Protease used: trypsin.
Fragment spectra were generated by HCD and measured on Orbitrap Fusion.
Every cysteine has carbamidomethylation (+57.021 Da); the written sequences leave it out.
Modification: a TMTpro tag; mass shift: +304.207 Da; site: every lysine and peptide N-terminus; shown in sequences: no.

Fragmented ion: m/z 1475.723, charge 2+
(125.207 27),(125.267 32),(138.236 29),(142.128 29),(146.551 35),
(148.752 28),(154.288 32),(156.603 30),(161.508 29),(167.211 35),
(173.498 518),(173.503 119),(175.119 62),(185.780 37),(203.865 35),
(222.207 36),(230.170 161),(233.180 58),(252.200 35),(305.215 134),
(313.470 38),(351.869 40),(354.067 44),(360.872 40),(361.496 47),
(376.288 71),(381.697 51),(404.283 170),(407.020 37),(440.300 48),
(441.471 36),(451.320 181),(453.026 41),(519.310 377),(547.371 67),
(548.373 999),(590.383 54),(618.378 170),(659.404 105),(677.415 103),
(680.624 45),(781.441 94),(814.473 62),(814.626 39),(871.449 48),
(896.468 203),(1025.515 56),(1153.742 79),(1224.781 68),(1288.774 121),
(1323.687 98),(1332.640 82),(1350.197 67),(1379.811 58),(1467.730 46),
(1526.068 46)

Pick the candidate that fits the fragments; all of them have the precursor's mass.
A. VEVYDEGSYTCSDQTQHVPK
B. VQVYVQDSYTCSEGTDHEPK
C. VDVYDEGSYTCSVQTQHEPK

Best fit: C
Ion matches (b and y): 3 for A, 5 for B and 10 for C.

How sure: almost certain, 99%
Fragment assignments: 451.320 (y1), 548.373 (y2), 677.415 (y3), 814.473 (y4), 404.283 (b1), 519.310 (b2), 618.378 (b3), 781.441 (b4), 896.468 (b5), 1025.515 (b6), 659.404 (y3-H2O), 376.288 (a1), 590.383 (a3), 305.215 (cleaved tag)